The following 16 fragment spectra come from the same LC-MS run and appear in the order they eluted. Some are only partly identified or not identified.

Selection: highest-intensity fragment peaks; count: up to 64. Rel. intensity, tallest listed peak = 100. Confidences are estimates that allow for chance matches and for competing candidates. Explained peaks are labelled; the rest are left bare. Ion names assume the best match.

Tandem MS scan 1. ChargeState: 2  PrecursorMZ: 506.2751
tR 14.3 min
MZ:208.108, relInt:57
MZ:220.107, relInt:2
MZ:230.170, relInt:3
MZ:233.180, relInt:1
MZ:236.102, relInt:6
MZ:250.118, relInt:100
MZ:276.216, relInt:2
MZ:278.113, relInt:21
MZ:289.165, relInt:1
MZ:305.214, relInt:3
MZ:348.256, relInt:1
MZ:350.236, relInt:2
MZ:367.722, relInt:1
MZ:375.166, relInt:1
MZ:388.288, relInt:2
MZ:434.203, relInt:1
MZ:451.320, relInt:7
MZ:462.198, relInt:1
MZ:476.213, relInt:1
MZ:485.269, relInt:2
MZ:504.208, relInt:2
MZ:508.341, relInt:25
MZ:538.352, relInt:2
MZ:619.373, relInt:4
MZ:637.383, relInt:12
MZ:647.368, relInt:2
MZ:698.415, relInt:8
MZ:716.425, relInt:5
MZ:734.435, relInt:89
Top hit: not identified

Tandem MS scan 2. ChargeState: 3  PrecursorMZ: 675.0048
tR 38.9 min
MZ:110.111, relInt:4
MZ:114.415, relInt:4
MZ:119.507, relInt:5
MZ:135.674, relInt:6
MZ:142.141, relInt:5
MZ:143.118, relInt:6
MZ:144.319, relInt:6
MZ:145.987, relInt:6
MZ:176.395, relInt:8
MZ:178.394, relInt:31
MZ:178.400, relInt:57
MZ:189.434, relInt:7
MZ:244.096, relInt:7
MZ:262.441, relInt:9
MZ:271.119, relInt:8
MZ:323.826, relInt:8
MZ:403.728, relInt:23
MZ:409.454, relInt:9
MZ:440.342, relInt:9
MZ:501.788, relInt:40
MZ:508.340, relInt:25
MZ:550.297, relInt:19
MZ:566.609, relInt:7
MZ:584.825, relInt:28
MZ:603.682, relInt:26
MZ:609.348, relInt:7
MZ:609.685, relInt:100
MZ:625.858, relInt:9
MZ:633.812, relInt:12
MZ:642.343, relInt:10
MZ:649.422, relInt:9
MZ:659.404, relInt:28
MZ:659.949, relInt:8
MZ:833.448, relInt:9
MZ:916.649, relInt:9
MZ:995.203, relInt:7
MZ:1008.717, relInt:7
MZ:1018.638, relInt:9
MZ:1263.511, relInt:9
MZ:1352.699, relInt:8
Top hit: no peptide assigned

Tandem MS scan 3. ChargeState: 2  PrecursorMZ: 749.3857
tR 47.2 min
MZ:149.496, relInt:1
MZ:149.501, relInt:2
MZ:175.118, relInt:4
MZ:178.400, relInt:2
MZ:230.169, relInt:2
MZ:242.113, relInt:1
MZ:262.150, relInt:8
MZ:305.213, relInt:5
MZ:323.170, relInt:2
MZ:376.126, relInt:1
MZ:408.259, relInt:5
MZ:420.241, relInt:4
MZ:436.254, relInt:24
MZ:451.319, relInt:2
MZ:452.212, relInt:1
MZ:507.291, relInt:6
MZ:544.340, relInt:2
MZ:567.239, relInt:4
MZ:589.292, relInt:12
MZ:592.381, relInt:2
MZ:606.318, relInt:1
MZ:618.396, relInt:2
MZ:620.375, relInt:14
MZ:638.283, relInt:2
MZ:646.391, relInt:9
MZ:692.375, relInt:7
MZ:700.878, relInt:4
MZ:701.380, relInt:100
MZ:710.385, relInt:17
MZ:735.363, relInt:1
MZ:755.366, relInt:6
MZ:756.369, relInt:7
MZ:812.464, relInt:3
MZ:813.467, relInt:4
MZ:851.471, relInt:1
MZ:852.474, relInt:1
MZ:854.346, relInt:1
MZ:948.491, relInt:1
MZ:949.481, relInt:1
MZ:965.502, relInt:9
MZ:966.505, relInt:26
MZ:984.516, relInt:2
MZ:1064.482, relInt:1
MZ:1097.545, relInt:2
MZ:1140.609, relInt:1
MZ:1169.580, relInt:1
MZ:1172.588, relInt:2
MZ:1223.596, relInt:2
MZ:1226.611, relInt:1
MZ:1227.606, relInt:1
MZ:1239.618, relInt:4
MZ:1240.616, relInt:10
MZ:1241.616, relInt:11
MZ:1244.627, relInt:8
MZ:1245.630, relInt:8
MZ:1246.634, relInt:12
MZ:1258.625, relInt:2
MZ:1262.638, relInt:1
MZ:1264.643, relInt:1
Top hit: unidentified

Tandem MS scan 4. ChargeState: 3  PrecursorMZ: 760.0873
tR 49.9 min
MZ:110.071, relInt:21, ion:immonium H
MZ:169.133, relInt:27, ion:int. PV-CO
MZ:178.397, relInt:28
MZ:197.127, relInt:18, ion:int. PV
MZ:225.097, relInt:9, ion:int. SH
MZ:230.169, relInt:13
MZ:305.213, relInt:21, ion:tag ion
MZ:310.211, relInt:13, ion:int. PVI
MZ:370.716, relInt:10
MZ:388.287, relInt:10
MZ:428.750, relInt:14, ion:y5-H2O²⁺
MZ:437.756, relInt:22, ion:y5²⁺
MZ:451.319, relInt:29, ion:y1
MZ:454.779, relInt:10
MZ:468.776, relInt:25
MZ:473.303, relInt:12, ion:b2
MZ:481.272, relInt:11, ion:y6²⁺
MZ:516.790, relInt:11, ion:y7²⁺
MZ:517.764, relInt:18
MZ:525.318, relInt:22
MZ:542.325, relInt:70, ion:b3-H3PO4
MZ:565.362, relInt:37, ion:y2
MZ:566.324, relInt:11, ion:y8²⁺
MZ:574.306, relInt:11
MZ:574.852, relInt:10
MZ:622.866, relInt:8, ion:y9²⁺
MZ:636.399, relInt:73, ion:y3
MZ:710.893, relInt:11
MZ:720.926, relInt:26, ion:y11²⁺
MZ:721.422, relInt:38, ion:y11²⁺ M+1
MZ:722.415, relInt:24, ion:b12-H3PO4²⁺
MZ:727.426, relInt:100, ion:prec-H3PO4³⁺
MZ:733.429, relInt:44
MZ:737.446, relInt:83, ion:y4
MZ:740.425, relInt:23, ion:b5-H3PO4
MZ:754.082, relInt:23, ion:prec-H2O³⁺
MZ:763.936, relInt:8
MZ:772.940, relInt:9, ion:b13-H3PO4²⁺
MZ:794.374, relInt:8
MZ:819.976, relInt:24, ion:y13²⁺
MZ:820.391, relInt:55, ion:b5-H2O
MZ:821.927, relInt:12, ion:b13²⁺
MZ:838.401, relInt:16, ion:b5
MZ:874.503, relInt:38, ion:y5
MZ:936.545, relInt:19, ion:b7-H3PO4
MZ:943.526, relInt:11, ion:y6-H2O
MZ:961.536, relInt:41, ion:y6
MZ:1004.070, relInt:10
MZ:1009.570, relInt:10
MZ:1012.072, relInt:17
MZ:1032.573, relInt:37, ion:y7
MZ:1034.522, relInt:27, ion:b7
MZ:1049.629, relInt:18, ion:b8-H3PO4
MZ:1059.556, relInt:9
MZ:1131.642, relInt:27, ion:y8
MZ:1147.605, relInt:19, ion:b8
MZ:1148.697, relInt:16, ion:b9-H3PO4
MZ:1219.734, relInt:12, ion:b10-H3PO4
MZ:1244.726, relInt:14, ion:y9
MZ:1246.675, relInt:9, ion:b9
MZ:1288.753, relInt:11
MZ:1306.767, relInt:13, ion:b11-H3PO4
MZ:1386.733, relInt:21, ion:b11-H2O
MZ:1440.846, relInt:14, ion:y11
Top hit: (+304.21)-PAS(+79.97)PTPVIVASHTANK(+304.21) 0.90

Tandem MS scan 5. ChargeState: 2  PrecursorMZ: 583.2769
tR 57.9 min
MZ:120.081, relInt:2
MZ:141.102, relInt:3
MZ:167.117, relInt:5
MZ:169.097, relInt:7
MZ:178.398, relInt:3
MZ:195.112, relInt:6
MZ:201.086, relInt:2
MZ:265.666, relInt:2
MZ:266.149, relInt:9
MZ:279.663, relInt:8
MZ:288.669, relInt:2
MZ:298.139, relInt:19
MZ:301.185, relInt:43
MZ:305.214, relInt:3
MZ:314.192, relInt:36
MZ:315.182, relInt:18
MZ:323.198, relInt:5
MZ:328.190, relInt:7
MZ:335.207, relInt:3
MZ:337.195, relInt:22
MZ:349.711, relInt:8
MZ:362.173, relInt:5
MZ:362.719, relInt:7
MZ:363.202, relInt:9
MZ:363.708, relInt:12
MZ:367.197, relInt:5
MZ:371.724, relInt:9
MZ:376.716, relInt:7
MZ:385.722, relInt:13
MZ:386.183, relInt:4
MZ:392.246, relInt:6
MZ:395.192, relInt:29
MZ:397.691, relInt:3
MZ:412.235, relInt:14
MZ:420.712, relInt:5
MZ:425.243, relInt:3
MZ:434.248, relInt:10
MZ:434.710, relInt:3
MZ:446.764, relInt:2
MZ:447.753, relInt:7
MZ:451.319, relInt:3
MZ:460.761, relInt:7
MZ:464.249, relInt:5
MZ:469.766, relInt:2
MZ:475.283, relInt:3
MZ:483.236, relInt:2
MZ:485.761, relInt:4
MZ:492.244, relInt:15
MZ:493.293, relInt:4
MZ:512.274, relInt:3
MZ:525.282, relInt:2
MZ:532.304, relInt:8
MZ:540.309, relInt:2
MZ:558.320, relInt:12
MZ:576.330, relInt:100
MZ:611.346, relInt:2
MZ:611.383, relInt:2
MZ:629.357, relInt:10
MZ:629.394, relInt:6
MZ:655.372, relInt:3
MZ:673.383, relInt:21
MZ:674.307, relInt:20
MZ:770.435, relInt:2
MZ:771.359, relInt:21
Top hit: no reliable match

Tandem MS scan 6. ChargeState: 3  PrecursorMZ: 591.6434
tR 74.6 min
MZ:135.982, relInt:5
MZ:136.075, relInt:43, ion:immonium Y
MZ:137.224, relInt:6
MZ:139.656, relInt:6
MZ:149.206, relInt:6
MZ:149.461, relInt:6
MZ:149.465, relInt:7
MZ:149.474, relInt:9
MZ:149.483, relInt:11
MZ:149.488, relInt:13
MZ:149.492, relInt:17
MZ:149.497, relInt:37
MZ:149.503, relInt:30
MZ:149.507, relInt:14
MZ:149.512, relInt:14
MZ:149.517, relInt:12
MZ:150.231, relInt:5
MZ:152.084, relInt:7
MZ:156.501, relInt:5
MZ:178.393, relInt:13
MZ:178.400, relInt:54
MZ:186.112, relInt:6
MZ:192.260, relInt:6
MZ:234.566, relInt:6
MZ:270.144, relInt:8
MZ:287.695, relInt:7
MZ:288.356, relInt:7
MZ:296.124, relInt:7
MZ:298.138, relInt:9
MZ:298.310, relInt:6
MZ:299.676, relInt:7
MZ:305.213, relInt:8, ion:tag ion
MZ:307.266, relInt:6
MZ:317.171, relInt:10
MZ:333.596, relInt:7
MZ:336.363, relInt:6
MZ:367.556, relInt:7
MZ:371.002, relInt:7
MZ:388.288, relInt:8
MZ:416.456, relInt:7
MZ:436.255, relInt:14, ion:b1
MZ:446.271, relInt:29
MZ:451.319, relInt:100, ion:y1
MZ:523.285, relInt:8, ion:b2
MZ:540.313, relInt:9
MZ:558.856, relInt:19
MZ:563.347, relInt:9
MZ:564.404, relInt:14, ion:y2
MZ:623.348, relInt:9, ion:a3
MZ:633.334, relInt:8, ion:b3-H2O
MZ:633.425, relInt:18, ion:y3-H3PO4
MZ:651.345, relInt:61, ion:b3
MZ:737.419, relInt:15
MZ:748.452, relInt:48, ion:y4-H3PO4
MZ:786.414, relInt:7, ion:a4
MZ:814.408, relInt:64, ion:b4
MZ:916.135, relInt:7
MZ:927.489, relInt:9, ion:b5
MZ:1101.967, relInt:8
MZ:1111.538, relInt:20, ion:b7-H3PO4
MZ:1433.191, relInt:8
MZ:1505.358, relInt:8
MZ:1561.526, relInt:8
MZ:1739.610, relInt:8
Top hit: (+304.21)-MSQYLDS(+79.97)LK(+304.21) 0.99

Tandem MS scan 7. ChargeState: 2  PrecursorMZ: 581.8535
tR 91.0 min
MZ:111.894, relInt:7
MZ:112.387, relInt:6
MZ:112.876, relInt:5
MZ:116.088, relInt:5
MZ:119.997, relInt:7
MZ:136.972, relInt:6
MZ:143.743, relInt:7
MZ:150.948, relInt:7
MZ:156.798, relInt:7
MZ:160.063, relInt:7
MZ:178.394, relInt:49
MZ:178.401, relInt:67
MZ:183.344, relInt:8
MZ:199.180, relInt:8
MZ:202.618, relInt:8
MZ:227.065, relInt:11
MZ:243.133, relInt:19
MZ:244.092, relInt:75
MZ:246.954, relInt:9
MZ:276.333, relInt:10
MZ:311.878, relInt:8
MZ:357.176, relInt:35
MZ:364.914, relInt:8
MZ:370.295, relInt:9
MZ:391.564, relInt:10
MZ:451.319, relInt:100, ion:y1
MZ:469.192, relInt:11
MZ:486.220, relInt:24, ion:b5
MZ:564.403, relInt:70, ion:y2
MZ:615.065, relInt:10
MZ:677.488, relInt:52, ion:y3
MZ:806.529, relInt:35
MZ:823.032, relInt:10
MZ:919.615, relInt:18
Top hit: (+42.01)-ADSGLLLK(+304.21) 0.55

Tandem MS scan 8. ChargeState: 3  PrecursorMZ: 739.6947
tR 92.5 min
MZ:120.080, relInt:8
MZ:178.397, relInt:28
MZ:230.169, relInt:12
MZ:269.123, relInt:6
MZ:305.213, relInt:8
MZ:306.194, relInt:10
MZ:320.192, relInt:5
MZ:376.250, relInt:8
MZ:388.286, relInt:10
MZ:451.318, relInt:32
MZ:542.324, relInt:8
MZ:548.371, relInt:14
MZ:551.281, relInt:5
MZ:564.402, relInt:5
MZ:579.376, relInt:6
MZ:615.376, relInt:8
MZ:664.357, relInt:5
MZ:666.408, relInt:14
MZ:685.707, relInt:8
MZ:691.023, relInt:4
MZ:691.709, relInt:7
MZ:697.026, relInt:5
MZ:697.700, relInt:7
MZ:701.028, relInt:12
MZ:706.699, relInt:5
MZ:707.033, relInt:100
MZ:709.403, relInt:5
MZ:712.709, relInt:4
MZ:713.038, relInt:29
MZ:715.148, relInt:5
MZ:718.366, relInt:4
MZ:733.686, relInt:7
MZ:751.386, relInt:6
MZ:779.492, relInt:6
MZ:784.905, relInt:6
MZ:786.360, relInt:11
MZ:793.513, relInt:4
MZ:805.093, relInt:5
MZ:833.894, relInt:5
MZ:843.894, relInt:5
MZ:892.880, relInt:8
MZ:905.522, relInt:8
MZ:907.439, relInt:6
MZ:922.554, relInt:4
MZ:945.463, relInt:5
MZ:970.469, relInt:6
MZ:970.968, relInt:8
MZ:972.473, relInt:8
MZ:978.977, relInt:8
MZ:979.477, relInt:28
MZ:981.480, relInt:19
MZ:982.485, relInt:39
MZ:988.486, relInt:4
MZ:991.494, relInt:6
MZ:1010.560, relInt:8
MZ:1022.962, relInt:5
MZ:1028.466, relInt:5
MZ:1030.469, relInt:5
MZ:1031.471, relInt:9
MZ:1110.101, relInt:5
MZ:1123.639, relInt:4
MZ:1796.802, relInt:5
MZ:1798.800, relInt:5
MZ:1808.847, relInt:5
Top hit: not identified

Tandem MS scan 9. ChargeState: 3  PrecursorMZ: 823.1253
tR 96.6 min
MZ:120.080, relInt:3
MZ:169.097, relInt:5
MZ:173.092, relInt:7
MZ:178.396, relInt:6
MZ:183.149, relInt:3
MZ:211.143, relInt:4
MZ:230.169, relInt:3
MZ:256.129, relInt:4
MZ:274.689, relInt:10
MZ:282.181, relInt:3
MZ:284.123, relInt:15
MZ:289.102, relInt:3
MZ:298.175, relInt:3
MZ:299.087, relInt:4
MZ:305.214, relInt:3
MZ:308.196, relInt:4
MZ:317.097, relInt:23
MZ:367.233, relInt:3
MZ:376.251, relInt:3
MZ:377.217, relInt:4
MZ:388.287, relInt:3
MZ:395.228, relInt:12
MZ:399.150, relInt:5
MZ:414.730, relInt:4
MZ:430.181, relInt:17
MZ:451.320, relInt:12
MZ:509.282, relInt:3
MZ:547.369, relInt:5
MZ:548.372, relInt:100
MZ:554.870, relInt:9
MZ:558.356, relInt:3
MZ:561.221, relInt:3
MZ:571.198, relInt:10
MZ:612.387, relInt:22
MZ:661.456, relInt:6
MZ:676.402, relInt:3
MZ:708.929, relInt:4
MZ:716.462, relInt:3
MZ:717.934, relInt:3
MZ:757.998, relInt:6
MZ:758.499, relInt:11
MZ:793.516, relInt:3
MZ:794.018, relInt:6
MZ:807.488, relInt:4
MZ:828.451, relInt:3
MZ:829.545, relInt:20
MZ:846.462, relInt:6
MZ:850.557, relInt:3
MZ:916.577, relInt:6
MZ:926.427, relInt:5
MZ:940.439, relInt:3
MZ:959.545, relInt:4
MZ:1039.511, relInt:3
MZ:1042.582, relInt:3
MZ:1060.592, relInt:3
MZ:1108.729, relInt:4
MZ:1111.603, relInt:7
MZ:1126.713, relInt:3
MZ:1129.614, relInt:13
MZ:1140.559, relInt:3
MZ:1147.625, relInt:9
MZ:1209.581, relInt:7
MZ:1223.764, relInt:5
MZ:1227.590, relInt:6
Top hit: none found

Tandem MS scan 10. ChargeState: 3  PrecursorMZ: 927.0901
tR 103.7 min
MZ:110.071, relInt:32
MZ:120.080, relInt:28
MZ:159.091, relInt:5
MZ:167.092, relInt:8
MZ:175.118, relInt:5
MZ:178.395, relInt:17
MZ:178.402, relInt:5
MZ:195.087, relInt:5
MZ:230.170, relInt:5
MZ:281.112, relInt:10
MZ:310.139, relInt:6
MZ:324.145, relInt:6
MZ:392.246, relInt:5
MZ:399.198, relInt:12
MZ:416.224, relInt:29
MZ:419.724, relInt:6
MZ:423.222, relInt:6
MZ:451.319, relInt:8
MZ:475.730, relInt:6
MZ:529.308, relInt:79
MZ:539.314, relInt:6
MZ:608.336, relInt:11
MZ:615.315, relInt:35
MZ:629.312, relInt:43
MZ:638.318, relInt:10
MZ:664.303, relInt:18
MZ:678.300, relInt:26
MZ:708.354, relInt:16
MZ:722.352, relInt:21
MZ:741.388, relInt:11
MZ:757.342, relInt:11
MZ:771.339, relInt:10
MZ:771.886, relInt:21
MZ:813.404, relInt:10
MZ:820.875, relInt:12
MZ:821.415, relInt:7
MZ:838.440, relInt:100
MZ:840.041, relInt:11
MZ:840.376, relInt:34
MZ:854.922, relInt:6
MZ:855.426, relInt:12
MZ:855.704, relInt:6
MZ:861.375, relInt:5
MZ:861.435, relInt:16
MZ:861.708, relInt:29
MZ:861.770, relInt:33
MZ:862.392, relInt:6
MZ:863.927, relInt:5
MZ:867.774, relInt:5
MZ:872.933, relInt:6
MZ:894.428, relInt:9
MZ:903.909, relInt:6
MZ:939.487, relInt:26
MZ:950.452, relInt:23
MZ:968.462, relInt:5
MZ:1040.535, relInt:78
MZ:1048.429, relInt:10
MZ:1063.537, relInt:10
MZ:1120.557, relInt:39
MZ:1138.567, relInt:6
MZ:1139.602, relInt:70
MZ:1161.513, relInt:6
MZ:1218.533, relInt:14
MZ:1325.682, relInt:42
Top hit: no confident match

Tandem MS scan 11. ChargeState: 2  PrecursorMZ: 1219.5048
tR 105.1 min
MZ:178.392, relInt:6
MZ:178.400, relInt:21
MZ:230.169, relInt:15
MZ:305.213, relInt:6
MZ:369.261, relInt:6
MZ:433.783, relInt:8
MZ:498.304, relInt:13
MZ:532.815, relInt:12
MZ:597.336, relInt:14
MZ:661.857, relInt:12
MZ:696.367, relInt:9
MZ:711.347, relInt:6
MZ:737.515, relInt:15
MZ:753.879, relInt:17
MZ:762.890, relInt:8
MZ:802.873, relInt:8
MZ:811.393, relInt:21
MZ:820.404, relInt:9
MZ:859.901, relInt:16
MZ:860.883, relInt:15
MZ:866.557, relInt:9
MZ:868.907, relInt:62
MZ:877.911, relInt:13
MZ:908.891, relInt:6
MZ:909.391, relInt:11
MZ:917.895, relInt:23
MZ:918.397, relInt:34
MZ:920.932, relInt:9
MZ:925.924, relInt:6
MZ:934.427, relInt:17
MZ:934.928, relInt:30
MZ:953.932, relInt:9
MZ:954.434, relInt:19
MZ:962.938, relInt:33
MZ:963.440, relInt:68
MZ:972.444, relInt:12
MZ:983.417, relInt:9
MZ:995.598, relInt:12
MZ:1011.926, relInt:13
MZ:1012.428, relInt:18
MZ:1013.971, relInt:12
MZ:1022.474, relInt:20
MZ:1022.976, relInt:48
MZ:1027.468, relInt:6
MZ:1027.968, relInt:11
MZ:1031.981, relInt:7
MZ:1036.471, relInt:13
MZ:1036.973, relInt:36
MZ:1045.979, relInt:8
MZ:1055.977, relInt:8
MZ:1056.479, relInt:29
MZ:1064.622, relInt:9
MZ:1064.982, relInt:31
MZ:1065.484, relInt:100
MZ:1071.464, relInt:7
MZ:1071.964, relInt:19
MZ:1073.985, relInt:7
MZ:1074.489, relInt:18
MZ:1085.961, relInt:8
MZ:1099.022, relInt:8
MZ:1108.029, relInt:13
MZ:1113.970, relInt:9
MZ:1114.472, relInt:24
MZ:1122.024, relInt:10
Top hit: no confident match

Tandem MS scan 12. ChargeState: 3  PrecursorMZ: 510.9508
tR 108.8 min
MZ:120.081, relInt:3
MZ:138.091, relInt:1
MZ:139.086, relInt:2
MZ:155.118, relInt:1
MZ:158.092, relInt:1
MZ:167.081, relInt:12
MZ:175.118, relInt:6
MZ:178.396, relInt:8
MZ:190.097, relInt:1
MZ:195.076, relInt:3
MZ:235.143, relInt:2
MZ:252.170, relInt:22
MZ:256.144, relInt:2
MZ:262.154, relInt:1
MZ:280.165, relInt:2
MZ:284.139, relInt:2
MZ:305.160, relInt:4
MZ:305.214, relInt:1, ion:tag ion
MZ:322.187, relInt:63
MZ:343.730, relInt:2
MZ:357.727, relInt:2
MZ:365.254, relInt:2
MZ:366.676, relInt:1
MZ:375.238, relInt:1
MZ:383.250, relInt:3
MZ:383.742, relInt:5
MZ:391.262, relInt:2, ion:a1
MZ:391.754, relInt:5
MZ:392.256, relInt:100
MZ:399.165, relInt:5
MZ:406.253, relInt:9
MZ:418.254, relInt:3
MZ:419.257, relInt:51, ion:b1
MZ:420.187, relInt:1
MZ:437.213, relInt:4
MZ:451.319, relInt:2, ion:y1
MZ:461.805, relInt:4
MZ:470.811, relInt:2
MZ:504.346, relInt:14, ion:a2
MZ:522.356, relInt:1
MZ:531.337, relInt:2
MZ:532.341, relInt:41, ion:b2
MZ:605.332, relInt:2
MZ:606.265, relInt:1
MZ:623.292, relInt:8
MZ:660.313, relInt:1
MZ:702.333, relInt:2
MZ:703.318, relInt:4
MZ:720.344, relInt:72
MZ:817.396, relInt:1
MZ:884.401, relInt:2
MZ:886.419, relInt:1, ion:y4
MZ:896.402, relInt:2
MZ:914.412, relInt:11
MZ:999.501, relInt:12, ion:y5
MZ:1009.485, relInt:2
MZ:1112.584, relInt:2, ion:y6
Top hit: (+304.21)-NLIS(+79.97)HMK(+304.21) 0.35

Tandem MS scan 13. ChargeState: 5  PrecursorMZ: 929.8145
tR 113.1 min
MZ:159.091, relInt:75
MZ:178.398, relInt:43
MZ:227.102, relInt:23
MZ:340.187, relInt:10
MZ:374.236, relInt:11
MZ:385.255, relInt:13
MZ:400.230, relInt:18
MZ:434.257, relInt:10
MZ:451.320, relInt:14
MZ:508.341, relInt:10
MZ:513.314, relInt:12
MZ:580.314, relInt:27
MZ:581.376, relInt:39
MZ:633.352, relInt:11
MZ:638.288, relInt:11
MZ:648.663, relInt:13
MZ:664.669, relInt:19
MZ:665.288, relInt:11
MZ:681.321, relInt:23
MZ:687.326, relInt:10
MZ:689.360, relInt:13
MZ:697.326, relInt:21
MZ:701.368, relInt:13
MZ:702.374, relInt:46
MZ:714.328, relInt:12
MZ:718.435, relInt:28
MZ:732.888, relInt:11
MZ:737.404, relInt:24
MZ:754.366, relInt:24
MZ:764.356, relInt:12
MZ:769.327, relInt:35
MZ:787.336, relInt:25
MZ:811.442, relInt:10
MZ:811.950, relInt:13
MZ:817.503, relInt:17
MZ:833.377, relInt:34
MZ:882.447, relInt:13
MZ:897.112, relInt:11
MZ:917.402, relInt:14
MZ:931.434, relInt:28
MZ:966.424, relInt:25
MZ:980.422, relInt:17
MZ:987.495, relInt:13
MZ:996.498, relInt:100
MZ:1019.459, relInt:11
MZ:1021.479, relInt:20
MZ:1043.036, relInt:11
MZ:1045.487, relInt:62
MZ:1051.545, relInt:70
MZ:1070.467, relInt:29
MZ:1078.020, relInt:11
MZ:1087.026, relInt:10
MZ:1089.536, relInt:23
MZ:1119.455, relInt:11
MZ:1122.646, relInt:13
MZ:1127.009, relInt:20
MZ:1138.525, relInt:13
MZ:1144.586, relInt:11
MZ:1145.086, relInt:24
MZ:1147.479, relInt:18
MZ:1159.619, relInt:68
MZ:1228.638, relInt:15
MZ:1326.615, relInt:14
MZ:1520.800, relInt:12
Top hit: no reliable match

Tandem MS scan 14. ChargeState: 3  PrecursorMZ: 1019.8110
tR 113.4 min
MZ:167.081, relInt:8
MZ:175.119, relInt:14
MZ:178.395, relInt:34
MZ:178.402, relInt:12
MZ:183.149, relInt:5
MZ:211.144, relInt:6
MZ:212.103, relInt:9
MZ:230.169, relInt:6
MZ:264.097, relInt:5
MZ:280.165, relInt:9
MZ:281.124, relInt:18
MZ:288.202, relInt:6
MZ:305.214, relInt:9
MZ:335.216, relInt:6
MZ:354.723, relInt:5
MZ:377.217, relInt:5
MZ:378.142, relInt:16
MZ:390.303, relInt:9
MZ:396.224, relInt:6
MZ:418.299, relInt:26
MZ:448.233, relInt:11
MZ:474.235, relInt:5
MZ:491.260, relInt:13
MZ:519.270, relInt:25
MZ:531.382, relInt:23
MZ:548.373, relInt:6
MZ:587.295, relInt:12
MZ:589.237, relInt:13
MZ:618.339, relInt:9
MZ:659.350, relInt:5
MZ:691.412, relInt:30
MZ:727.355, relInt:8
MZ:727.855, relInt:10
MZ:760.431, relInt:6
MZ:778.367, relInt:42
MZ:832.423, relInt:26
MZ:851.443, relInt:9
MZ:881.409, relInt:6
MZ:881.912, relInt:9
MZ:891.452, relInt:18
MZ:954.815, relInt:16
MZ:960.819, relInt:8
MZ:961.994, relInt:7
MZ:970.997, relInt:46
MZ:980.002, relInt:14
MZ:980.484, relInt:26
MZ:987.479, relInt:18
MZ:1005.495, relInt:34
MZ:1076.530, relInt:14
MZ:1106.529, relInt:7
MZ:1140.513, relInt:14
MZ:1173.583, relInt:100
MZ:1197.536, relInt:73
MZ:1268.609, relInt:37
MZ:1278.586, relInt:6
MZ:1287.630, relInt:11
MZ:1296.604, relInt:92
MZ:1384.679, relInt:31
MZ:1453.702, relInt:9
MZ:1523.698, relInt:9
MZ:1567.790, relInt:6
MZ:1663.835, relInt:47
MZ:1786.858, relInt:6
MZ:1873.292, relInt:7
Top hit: not identified

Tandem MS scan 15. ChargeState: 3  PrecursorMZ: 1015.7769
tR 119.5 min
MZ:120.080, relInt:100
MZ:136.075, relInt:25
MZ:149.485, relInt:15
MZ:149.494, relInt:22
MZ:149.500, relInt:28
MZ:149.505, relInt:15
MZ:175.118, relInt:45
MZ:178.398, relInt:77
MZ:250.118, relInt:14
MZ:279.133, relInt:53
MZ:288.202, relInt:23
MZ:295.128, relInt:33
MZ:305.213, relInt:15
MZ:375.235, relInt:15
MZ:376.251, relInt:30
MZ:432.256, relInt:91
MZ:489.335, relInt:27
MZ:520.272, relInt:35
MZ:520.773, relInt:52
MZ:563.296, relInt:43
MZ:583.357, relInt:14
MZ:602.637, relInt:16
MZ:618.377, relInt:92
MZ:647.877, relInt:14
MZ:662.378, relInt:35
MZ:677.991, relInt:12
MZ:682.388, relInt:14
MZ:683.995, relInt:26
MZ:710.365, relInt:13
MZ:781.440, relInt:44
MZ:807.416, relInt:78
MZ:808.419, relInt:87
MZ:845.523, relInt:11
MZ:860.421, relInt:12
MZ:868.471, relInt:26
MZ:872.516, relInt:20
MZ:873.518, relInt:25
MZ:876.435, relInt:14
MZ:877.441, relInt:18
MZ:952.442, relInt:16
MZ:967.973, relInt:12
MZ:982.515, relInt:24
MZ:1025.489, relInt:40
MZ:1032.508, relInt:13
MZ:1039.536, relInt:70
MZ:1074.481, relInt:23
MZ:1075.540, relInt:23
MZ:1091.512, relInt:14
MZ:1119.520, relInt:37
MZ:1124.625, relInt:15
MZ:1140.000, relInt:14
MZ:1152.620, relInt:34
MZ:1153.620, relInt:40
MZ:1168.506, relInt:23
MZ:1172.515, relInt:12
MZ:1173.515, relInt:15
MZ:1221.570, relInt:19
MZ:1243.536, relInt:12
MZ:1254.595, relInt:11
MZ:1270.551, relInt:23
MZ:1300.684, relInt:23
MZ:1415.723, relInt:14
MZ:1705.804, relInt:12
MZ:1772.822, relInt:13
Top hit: no reliable match

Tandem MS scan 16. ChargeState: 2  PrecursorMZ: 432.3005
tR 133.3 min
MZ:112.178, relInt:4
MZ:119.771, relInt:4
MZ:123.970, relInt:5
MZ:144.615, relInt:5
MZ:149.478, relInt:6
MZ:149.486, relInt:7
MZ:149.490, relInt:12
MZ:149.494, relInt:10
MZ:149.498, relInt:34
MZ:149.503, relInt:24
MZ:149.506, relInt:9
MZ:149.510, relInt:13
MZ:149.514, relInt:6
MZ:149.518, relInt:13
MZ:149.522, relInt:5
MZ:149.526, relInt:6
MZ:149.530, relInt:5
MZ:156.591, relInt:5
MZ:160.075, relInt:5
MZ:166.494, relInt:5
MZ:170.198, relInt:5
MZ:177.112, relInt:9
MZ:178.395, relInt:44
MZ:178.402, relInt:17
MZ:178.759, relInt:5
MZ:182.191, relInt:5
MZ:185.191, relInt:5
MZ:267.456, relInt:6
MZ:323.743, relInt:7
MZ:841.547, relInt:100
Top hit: unassigned

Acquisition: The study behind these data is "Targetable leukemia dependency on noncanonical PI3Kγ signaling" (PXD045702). Taxonomy: Homo sapiens. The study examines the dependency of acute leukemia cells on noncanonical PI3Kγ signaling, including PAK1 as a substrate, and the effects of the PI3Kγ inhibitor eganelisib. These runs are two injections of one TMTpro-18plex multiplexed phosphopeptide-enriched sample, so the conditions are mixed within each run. Conditions of this sample: extract: phosphopeptide enrichment (Fe-NTA). The peptides come from proteins digested with trypsin. Instrument: Orbitrap Fusion Lumos; fragmentation: HCD.